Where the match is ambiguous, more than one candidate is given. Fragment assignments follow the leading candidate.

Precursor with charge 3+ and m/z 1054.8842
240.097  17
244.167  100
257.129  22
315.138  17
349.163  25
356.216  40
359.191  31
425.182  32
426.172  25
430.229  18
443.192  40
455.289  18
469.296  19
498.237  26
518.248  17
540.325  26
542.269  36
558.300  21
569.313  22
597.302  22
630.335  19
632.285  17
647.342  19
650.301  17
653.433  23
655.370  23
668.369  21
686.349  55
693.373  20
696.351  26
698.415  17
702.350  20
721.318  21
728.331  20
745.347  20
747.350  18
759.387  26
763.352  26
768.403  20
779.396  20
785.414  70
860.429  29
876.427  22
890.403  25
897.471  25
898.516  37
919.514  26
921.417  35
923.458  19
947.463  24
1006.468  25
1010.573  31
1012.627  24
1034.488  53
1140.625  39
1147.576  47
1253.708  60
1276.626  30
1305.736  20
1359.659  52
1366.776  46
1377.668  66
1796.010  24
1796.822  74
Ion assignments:
y2 +PK: 244.167
y3 +D: 359.191
y4 +A: 430.229
y6 +QQ: 686.349
y7 +V: 785.414
y8 +L: 898.516
y10 +EL: 1140.625
y11 +I: 1253.708
y12 +I: 1366.776
b5: 518.248
b9: 1034.488
b10 +I: 1147.576
b11 +E: 1276.626
b12 +T: 1377.668
b16: 1796.822
y7-NH3: 768.403
b12-H2O: 1359.659
b16-NH3 2+: 890.403
LIE internal: 356.216
QQAD internal: 443.192
ELLV internal: 455.289
Suggested sequence: SLSTEC[Carbamidomethyl]KDLIETYGQAIIELLVQQADPK
P(correct): 0.99
Modifications: carbamidomethylation on C6
Formula: C138H228N34O48S
Monoisotopic mass: 3161.6166 Da
Mass error: +4.5 ppm
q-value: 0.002
Protein match: Prosaposin (PSAP, A0A671YNA5)
Taxon: Sparus aurata

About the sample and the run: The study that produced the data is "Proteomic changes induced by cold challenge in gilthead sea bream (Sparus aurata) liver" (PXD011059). Source organism: Sparus aurata. Sample conditions: material: liver (pool of three fish); time: t1 (end of 4-week cooling to 11 °C); medium: experimental feed formulation; setting: recirculating aquaculture system tanks; extract: urea/thiourea/CHAPS protein extract, filter-aided tryptic digest. Protein cleavage by trypsin. The instrument in this experiment was Q-Tof Ultima.